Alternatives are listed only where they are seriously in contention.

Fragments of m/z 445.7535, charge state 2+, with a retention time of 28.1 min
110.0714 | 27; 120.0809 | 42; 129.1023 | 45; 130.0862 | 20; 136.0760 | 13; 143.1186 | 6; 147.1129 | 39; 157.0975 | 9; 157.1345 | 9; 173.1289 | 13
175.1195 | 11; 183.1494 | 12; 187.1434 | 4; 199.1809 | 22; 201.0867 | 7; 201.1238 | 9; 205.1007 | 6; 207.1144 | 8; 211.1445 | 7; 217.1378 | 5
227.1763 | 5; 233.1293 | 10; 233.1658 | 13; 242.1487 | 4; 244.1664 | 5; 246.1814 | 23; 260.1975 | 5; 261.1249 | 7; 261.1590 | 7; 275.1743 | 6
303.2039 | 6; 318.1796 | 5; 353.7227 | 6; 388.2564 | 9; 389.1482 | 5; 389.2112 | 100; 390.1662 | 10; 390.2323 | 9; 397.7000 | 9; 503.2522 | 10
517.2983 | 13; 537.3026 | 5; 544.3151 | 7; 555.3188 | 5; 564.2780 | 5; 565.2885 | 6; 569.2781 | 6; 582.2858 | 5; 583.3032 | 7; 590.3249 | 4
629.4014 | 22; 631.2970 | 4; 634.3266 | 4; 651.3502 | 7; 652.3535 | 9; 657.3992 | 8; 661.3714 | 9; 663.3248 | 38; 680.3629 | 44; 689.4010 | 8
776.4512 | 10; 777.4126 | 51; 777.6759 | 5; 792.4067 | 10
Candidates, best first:
  LPYELQK (confidence 0.99)
Cleavages seen: 6 of 6; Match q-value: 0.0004; Protein: Heat shock 70 kDa protein 4L (Hspa4l, P48722); Protein positions: 87-93; Species: Mus musculus; Precursor neutral mass: 889.492 Da
Fragment ions:
110.0714 | 27 none; 120.0809 | 42 none; 129.1023 | 45 y1-H2O; 130.0862 | 20 y1-NH3; 136.0760 | 13 immonium Y; 143.1186 | 6 none; 147.1129 | 39 y1; 157.0975 | 9 none; 157.1345 | 9 none; 173.1289 | 13 none
175.1195 | 11 none; 183.1494 | 12 a2; 187.1434 | 4 none; 199.1809 | 22 none; 201.0867 | 7 none; 201.1238 | 9 none; 205.1007 | 6 none; 207.1144 | 8 none; 211.1445 | 7 b2; 217.1378 | 5 none
227.1763 | 5 none; 233.1293 | 10 internal-PY-CO; 233.1658 | 13 none; 242.1487 | 4 internal-LQ; 244.1664 | 5 none; 246.1814 | 23 none; 260.1975 | 5 none; 261.1249 | 7 internal-PY; 261.1590 | 7 none; 275.1743 | 6 y2
303.2039 | 6 none; 318.1796 | 5 none; 353.7227 | 6 none; 388.2564 | 9 y3; 389.1482 | 5 none; 389.2112 | 100 y6++; 390.1662 | 10 internal-PYE; 390.2323 | 9 none; 397.7000 | 9 none; 503.2522 | 10 b4
517.2983 | 13 y4; 537.3026 | 5 none; 544.3151 | 7 none; 555.3188 | 5 none; 564.2780 | 5 none; 565.2885 | 6 none; 569.2781 | 6 none; 582.2858 | 5 none; 583.3032 | 7 none; 590.3249 | 4 none
629.4014 | 22 none; 631.2970 | 4 none; 634.3266 | 4 none; 651.3502 | 7 none; 652.3535 | 9 none; 657.3992 | 8 none; 661.3714 | 9 none; 663.3248 | 38 none; 680.3629 | 44 y5; 689.4010 | 8 none
776.4512 | 10 none; 777.4126 | 51 y6; 777.6759 | 5 none; 792.4067 | 10 none
Another precursor seems to contribute: TLHETVNFSGVK, charge 3, m/z 444.57; its peaks: 246.1814 y2; 303.2039 y3; 390.2323 y4; 537.3026 y5; 582.2858 b5; 651.3502 y6

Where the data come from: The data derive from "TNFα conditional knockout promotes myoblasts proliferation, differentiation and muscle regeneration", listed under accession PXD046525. The sample comes from Mus musculus. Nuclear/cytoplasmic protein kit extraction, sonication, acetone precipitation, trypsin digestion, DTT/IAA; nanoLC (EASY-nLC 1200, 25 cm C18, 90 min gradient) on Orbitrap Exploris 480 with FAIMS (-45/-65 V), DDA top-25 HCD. Conditions of this sample: material: primary myoblasts; genotype: floxed control (Tnf flox); time: 2 days differentiation; extract: nuclear protein fraction. The protein sample was treated with trypsin for digestion. Instrument: Orbitrap Exploris 480, HCD.